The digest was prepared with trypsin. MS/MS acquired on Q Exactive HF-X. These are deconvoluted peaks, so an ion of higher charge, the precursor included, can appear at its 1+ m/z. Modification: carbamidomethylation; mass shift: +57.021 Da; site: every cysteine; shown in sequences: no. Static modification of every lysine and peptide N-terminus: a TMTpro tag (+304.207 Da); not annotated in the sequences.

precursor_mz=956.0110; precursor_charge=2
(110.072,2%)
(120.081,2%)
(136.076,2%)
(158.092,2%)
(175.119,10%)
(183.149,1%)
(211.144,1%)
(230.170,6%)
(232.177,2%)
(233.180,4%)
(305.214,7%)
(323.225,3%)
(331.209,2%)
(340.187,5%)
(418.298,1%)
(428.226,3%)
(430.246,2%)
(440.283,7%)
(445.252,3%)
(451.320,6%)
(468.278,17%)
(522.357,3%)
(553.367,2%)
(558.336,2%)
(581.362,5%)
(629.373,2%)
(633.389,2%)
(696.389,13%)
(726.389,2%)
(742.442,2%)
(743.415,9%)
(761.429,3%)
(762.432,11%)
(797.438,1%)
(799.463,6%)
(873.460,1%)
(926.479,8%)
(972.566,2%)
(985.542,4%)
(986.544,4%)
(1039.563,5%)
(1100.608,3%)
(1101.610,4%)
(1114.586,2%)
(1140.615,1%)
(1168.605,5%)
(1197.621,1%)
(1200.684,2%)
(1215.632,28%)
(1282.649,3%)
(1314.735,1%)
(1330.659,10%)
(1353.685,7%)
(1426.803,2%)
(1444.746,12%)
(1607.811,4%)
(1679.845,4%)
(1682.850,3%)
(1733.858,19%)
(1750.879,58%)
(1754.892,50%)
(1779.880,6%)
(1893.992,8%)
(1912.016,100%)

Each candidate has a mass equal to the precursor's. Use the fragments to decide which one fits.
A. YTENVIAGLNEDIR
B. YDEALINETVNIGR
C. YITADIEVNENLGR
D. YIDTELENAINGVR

Chosen: D (YIDTELENAINGVR). The b and y ions that match come to 2 for A, 4 for B, 4 for C and 19 for D.

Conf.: 0.99
Annotation:
m/z 136.076: immonium Y
m/z 158.092: y1-NH3
m/z 175.119: y1
m/z 305.214: whole tag
m/z 331.209: y3
m/z 428.226: y4-NH3
m/z 440.283: a1
m/z 445.252: y4
m/z 468.278: b1
m/z 553.367: a2
m/z 558.336: y5
m/z 581.362: b2
m/z 629.373: y6
m/z 696.389: b3
m/z 726.389: y7-NH3
m/z 743.415: y7
m/z 797.438: b4
m/z 926.479: b5
m/z 985.542: y9
m/z 1039.563: b6
m/z 1114.586: y10
m/z 1140.615: a7
m/z 1168.605: b7
m/z 1197.621: y11-H2O
m/z 1215.632: y11
m/z 1282.649: b8
m/z 1330.659: y12
m/z 1353.685: b9